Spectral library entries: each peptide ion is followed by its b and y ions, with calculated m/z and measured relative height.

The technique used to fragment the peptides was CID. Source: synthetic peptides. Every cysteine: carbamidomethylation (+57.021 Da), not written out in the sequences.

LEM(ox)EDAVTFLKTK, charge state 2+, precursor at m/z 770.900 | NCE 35
243.134	6	b2
248.160	7	y2
369.231	1	y6++
376.255	11	y3
390.169	7	b3
454.284	5	y8++
489.340	13	y4
519.212	4	b4
576.319	5	y10++
634.239	16	b5
636.408	18	y5
647.323	7	b11++
649.837	100	y11++
697.847	10	b12++
705.276	31	b6
714.358	20	y12++
737.456	58	y6
804.344	12	b7
836.524	30	y7
905.392	5	b8
907.561	50	y8
1022.588	26	y9
1052.460	6	b9
1151.631	28	y10
1165.545	9	b10
1293.640	3	b11
1298.666	14	y11
1394.687	8	b12
1427.709	1	y12

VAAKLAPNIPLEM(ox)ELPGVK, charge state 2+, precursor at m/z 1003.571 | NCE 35
303.203	1	y3
370.245	7	b4
400.255	17	y4
483.329	16	b5
488.303	1	b10++
513.340	3	y5
516.276	1	y9++
554.366	54	b6
609.366	1	b12++
621.344	1	y11++
642.382	1	y6
651.419	2	b7
678.366	1	y12++
682.884	1	b13++
726.892	3	y13++
747.405	1	b14++
762.411	1	y14++
765.462	3	b8
789.417	5	y7
803.947	1	b15++
818.953	1	y15++
852.474	1	b16++
878.546	33	b9
883.000	9	y16++
918.460	11	y8
918.519	11	y17++
930.519	5	b18++
975.599	1	b10
1031.544	1	y9
1088.683	2	b11
1128.597	46	y10
1217.725	3	b12
1241.681	5	y11
1355.724	4	y12
1364.761	1	b13
1452.777	100	y13
1493.803	3	b14
1523.814	30	y14
1606.887	15	b15
1636.898	10	y15
1760.962	1	b17
1764.993	1	y16
1836.030	1	y17
1860.030	1	b18

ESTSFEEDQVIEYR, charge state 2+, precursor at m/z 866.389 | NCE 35
318.130	2	b3
338.182	44	y2
405.162	3	b4
467.225	100	y3
526.256	1	y8++
552.230	5	b5
580.309	81	y4
590.778	2	y9++
664.312	7	y10++
679.377	31	y5
681.273	7	b6
707.828	5	y11++
758.352	23	y12++
801.868	5	y13++
807.436	21	y6
810.315	6	b7
922.463	41	y7
925.342	8	b8
1051.505	53	y8
1053.401	10	b9
1152.469	25	b10
1180.548	71	y9
1265.553	36	b11
1327.616	22	y10
1394.596	13	b12
1414.649	10	y11
1515.696	1	y12
1557.659	7	b13
1602.728	1	y13

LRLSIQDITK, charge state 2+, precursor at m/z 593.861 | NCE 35
248.160	19	y2
270.192	4	b2
292.200	1	b5++
356.229	1	b6++
361.245	29	y3
383.277	1	b3
402.727	1	y7++
413.743	6	b7++
459.269	1	y8++
470.285	4	b8++
470.309	4	b4
476.271	7	y4
520.809	18	b9++
537.319	2	y9++
583.393	8	b5
604.330	2	y5
711.451	15	b6
717.414	2	y6
804.446	5	y7
826.478	100	b7
917.530	13	y8
939.562	49	b8
1040.610	27	b9
1073.631	1	y9

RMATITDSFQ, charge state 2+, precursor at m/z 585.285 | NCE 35
287.163	1	b5++
288.149	2	b2
294.145	14	y2
337.686	1	b6++
359.186	5	b3
381.177	7	y3
395.200	1	b7++
438.716	5	b8++
460.234	8	b4
496.204	11	y4
512.250	10	b9++
573.318	34	b5
597.251	22	y5
674.365	20	b6
710.336	6	y6
789.392	18	b7
811.383	4	y7
876.424	29	b8
882.420	2	y8
1013.461	1	y9
1023.493	100	b9

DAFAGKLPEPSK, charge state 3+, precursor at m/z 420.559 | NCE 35
147.113	1	y1
166.102	1	y3++
187.071	11	b2
234.145	1	y2
279.150	10	y5++
295.650	1	b6++
331.198	3	y3
334.140	10	b3
352.192	2	b7++
399.740	1	y7++
400.719	1	b8++
405.177	6	b4
428.250	8	y8++
460.240	1	y4
462.198	1	b5
463.769	39	y9++
513.766	1	b10++
537.303	100	y10++
557.282	9	b11++
557.293	9	y5
572.822	1	y11++
590.293	3	b6
670.377	2	y6
703.377	3	b7
798.472	1	y7
926.531	1	y9
929.473	1	b9

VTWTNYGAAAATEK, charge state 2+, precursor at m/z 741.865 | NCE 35
276.155	3	y2
331.179	1	y7++
377.203	14	y3
387.203	2	b3
441.222	1	y9++
448.240	19	y4
488.250	6	b4
498.243	1	y10++
519.277	19	y5
590.314	24	y6
602.293	9	b5
641.807	100	y12++
661.352	12	y7
692.331	11	y13++
718.373	80	y8
765.357	18	b6
822.378	3	b7
881.436	44	y9
893.415	25	b8
964.452	5	b9
995.479	44	y10
1035.489	9	b10
1096.527	38	y11
1106.526	8	b11
1207.574	3	b12
1282.606	14	y12
1336.617	5	b13
1383.654	1	y13